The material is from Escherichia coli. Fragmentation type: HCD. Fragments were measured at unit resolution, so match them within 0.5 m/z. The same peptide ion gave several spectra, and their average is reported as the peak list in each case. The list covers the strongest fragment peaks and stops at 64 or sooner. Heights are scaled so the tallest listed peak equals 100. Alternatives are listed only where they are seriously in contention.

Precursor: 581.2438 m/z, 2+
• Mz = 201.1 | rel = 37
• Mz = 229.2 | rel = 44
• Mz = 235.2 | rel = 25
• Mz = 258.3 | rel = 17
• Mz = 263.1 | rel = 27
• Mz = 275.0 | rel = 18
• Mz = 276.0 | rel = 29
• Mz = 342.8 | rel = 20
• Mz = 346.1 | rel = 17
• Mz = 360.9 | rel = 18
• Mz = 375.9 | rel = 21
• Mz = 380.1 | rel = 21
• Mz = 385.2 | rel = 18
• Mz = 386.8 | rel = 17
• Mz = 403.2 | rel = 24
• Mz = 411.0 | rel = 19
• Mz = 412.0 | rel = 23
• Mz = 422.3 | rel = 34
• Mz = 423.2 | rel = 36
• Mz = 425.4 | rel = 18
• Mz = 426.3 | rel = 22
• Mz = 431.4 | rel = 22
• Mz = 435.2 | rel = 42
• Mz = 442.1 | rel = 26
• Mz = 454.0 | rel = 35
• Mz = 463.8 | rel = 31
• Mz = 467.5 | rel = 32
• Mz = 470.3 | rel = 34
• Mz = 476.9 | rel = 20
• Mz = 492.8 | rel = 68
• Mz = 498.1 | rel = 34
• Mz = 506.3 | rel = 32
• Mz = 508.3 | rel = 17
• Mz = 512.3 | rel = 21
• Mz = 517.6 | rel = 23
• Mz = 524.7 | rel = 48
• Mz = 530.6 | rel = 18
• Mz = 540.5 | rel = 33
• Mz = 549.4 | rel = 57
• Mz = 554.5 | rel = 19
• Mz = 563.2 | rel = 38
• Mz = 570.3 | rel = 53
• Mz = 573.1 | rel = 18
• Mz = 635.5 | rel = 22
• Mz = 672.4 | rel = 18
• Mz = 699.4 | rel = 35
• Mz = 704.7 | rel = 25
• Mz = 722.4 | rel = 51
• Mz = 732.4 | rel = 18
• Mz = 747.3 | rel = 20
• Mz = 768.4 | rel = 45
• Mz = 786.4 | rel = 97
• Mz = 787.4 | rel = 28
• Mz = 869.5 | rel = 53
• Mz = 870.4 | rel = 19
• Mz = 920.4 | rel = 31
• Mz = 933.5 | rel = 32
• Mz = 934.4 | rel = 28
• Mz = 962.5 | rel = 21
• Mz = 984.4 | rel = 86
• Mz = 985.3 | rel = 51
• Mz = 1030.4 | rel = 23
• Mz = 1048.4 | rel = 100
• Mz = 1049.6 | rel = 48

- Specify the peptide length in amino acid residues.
  Number of residues: 9.

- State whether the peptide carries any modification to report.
  Reportable modification: yes; oxidation on M3 and oxidation on M7.

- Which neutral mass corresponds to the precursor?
  The expression (m/z − 1.00728) × 2 evaluates to 1160.473 Da.

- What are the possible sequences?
  IDM[Oxidation]SEFM[Oxidation]EK, 99%

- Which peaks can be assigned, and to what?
  201.1 [a2]; 229.2 [b2]; 258.3 [y2-H2O]; 276.0 [y2]; 423.2 [y3]; 467.5 [y7²⁺]; 524.7 [y8²⁺]; 570.3 [y4]; 699.4 [y5]; 786.4 [y6]; 787.4 [y6 M+1]; 933.5 [y7]; 1030.4 [y8-H2O]; 1048.4 [y8]; 1049.6 [y8 M+1]

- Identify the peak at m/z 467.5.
  For m/z 467.5, the assignment is y7²⁺: the last 7 residues (MSEFMEK), charge 2+.